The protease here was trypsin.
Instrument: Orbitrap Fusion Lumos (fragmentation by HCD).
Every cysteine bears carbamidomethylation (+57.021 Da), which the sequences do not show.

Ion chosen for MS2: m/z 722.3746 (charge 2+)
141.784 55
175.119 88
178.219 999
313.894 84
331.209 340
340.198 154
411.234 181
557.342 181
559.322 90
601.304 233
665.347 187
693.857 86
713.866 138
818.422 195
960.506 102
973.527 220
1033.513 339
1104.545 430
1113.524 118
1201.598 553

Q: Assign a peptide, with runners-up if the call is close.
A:
- K[GG]PASQCVLDGVR, 99%

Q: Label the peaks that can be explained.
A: 175.119: y1 | 331.209: y3 | 340.198: b2 | 411.234: b3 | 559.322: y5 | 601.304: y11^2 | 713.866: precursor-NH3^2 | 818.422: y7 | 1033.513: y9 | 1104.545: y10 | 1113.524: b9 | 1201.598: y11

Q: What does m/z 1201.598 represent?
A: The signal at m/z 1201.598 is annotated y11: the last 11 residues (PASQCVLDGVR), charge 1+.

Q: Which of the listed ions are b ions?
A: b2, b3 and b9.